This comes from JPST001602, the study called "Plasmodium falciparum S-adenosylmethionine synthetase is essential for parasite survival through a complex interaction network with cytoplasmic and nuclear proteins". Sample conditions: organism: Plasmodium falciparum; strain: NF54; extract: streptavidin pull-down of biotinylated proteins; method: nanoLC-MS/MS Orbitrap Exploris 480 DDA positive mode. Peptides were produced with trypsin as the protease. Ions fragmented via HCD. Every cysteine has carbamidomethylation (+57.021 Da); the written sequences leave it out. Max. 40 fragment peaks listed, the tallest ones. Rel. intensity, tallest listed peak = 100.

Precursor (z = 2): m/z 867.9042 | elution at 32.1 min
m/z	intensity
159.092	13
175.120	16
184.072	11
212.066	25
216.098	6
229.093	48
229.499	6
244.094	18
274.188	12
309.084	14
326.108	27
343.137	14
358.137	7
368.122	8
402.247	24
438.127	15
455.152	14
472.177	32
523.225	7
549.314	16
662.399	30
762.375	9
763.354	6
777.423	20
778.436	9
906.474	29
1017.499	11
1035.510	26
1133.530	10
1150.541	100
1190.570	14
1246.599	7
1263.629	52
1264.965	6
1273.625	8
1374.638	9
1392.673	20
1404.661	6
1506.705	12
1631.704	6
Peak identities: y1 +R 175.12; y2 +V 274.19; y4 +GA 402.25; y5 +F 549.31; y6 +L 662.40; y7 +D 777.42; y8 +E 906.47; y9 +E 1035.51; y10 +D 1150.54; y11 +I 1263.63; y12 +E 1392.67; y13 +N 1506.71; b2 +NN 229.09; b3 +N 343.14; b4 +E 472.18; y9-H2O 1017.50; y10-NH3 1133.53; y11-NH3 1246.60; y12-H2O 1374.64; b2-NH3 212.07; b3-NH3 326.11; b4-NH3 455.15; internal-NE-CO 216.10; internal-NE 244.09; internal-NNE 358.14
Hits:
  NNNEIDEEDLFGAVR: 0.99
Theoretical neutral mass: 1733.7857 Da
Precursor mass error: +4.7 ppm
Explained intensity: 81%
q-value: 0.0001
Stretches of unproven order: G12-A13